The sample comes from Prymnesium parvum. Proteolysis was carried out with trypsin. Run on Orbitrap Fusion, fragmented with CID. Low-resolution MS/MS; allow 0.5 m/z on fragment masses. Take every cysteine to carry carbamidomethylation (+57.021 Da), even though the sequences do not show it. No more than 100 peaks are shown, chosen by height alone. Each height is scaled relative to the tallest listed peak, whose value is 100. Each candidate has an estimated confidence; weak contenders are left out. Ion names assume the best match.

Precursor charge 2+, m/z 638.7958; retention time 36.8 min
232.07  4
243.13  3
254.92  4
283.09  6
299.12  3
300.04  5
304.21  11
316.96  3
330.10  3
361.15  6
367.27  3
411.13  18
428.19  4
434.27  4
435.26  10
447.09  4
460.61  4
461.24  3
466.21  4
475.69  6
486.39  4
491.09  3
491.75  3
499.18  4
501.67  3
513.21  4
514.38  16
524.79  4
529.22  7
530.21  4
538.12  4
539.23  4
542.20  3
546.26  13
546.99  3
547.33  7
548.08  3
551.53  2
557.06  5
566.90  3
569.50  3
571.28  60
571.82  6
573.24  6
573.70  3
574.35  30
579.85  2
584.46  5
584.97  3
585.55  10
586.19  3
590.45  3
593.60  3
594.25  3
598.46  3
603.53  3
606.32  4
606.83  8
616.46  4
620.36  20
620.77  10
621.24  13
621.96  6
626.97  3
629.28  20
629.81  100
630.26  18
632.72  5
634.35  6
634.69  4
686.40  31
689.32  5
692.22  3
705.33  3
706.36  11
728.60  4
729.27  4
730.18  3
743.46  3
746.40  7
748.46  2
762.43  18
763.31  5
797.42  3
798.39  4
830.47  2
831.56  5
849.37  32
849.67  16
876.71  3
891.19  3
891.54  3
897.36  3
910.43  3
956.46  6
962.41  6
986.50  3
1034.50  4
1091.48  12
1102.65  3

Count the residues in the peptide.
Residue count: 12.

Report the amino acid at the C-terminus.
Arginine, i.e. R.

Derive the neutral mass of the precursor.
With 1.00728 as the proton mass, (m/z − 1.00728) × 2 = 1275.577 Da.

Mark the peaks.
* 304.21 = y2
* 514.38 = y4
* 571.28 = y5
* 686.40 = y6
* 849.37 = y7
* 1034.50 = y9
* 1091.48 = y10
* 546.26 = y10++
* 243.13 = b3
* 300.04 = b4
* 428.19 = b5
* 706.36 = b7
* 1102.65 = b11
* 283.09 = b4-NH3
* 411.13 = b5-NH3
* 573.24 = b6-H2O
* 574.35 = b6-NH3
* 689.32 = b7-NH3
* 746.40 = b8-NH3
* 956.46 = b10-NH3
* 629.81 = prec-H2O++

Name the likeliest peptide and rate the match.
QGGGQYDGPIER
Posterior probability: 99%

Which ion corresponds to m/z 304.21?
The peak at m/z 304.21 is y2: the last 2 residues (ER), charge 1+.